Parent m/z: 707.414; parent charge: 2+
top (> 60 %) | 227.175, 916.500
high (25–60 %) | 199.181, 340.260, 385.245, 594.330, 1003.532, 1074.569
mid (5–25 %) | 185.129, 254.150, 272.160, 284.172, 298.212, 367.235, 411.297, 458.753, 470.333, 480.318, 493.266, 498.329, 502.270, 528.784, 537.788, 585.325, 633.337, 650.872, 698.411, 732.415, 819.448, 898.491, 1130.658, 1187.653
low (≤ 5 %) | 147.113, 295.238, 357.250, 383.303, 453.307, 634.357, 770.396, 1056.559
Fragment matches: 147.11 is y1, 284.17 is y2, 732.42 is y6, 819.45 is y7, 916.50 is y8, 458.75 is y8^2, 1003.53 is y9, 502.27 is y9^2, 1074.57 is y10, 537.79 is y10^2, 1187.65 is y11, 594.33 is y11^2, 650.87 is y12^2, 227.18 is b2, 340.26 is b3, 411.30 is b4, 498.33 is b5, 1130.66 is b11, 634.36 is b12^2, 898.49 is y8-H2O, 493.27 is y9-H2O^2, 1056.56 is y10-H2O, 528.78 is y10-H2O^2, 585.33 is y11-H2O^2, 480.32 is b5-H2O, 199.18 is a2, 383.30 is a4, 470.33 is a5, 698.41 is parent-H2O^2, 185.13 is int. IA, 254.15 is int. IAS-H2O, 272.16 is int. IAS, 298.21 is int. LIA, 385.25 is int. LIAS, 633.34 is int. PSPTHI
Rank 1: ILIASPSPTHIHK (99%)
Formula: C65H108N18O17; Calculated monoisotopic mass: 1412.8140 Da; Cleavages seen: 9 of 12

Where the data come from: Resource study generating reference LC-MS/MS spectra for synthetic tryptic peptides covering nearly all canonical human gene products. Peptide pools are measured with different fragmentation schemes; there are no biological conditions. The sample: run type: standard. MS/MS fragmentation: HCD. The peptides are synthetic standards.